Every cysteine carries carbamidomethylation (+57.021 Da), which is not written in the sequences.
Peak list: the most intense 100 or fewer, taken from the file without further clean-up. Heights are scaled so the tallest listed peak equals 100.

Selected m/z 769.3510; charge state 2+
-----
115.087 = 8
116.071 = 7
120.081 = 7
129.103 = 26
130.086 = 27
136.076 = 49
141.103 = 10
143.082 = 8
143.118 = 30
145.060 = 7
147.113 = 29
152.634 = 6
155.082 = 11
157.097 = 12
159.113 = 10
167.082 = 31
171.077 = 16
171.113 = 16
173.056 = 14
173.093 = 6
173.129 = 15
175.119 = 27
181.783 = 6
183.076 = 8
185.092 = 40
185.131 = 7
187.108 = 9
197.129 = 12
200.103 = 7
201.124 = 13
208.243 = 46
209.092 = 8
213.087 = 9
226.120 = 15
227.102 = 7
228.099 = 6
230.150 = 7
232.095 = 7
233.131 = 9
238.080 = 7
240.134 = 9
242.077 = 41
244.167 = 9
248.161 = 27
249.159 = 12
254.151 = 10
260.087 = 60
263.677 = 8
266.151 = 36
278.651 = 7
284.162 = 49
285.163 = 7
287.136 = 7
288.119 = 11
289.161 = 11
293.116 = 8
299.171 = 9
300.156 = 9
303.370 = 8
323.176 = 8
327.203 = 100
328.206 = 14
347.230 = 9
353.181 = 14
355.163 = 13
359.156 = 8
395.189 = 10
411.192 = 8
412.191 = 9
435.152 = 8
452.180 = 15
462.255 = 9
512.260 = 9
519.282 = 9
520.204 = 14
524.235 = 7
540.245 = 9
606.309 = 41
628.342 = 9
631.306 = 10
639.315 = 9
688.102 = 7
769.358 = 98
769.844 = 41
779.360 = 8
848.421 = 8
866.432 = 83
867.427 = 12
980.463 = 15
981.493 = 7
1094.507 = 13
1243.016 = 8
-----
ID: DGSLANNPYSGDVTK
ID confidence: good
Alternative assignments: none
Formula: C64H100N18O26
Intensity explained: 41%
Protein's organism: Felis catus
Measured neutral mass: 1536.687 Da
Annotated peaks:
- 129.10: y1-H2O
- 130.09: y1-NH3
- 136.08: imm. Y
- 145.06: a2
- 147.11: y1
- 173.06: b2
- 230.15: y2-H2O
- 232.10: a3
- 242.08: b3-H2O
- 248.16: y2
- 260.09: b3
- 299.17: internal-LAN
- 347.23: y3
- 355.16: b4-H2O
- 359.16: internal-SGDV
- 462.26: y4
- 519.28: y5
- 520.20: internal-PYSGD
- 540.25: b6-H2O
- 606.31: y6
- 631.31: y12-NH3^2+
- 769.36: parent^2+
- 848.42: y8-H2O
- 866.43: y8
- 980.46: y9
- 1094.51: y10

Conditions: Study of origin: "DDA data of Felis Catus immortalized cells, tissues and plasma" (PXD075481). Organism: Felis catus. Experimental condition: material: brain tissue; health: healthy. The peptides come from proteins digested with trypsin. The instrument was Q Exactive HF, and the fragmentation method was HCD.